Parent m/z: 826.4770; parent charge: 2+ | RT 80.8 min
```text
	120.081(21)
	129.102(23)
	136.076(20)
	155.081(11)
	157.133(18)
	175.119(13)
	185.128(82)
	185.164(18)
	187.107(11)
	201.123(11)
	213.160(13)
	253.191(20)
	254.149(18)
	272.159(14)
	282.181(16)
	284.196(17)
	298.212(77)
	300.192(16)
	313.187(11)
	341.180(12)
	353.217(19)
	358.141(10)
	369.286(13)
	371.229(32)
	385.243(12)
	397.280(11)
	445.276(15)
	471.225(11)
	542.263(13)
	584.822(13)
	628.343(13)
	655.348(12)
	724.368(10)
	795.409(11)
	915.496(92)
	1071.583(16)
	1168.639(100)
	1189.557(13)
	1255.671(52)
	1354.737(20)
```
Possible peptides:
1) IAIVSPGVPMEIALNK, probability 90%
Modified residues: none | Elemental formula: C75H130N18O21S | Calculated monoisotopic mass: 1650.9379 Da | Mass error: +1.0 ppm | Bonds covered: 7 of 15 | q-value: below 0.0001 | Precursor neutral mass: 1650.939 Da | Residues whose order the peaks leave open: I1-A2, G7-V8, P9-I12, A13-K16
Fragment assignments:
y1-18: 129.102
int. PG: 155.081
a2: 157.133
b2: 185.128
int. IV-28: 185.164
int. VS: 187.107
int. IV: 213.160
int. PGV: 254.149
int. IVS-18: 282.181
int. AIV: 284.196
b3: 298.212
int. IVS: 300.192
int. VSPG: 341.180
int. PME: 358.141
a4: 369.286
int. AIVS: 371.229
b4: 397.280
y4: 445.276
int. PMEI: 471.225
int. PMEIA: 542.263
y11(2+): 584.822
y12(2+): 628.343
int. PMEIAL: 655.348
y8: 915.496
y10: 1071.583
y11: 1168.639
y12: 1255.671
y13: 1354.737

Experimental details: Sampled organism(s): Nasonia vitripennis. Proteins were proteolysed with trypsin. Instrument used: Q Exactive HF.